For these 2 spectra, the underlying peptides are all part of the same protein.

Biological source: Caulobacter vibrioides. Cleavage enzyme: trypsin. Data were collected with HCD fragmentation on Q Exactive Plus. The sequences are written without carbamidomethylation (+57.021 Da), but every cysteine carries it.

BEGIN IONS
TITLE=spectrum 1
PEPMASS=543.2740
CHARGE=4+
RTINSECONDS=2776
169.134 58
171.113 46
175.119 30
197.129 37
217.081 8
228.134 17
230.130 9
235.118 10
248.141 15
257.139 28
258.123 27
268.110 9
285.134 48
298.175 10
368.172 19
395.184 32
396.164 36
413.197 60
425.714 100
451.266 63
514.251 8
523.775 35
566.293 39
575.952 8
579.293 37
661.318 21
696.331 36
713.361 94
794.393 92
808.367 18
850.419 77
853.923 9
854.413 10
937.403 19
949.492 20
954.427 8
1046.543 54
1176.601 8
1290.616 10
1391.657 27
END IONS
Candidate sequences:
1. AVQFHPVTDEPVHFDLYR [0.99]
Fragment annotation:
- 169.134: int. PV-CO
- 171.113: b2
- 175.119: y1
- 197.129: int. PV
- 217.081: int. TD
- 228.134: int. VQ
- 235.118: int. HP
- 257.139: int. FH-CO
- 285.134: int. FH
- 298.175: int. PVT
- 425.714: y6++
- 451.266: y3
- 523.775: y8++
- 566.293: y4
- 579.293: y9-H2O++
- 696.331: y11++
- 713.361: y5
- 794.393: y13++
- 850.419: y6
- 853.923: y14-H2O++
- 854.413: y14-NH3++
- 949.492: y7
- 1046.543: y8
- 1290.616: y10
- 1391.657: y11

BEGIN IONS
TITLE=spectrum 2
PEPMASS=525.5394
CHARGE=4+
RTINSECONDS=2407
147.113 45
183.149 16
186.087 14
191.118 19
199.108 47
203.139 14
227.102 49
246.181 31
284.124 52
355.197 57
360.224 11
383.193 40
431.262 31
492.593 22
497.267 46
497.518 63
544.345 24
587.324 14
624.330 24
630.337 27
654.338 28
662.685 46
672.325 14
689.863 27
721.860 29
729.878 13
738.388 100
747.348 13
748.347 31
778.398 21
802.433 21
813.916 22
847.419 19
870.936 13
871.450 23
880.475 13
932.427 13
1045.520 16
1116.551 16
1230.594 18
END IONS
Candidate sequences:
1. LPEGVKPAMDRDFVIANVK [0.99]
Fragment annotation:
- 147.113: y1
- 183.149: a2
- 186.087: int. AN
- 199.108: int. PE-CO
- 227.102: int. PE
- 246.181: y2
- 284.124: int. PEG
- 360.224: y3
- 383.193: int. PEGV
- 431.262: y4
- 492.593: y13+++
- 497.267: y18++++
- 497.518: y18++++ M+1
- 544.345: y5
- 587.324: y16+++
- 630.337: y17+++
- 654.338: y11++
- 662.685: y18+++
- 689.863: y12++
- 729.878: y13-NH3++
- 738.388: y13++
- 778.398: b14++
- 802.433: y14++
- 880.475: y16++

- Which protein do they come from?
  Large ribosomal subunit protein bL25 (rplY, B8GZU9).

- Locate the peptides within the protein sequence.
  AVQFHPVTDEPVHFDLYR (78-95), LPEGVKPAMDRDFVIANVK (165-183).

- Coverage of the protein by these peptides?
  37 of 197 amino acid residues (19%).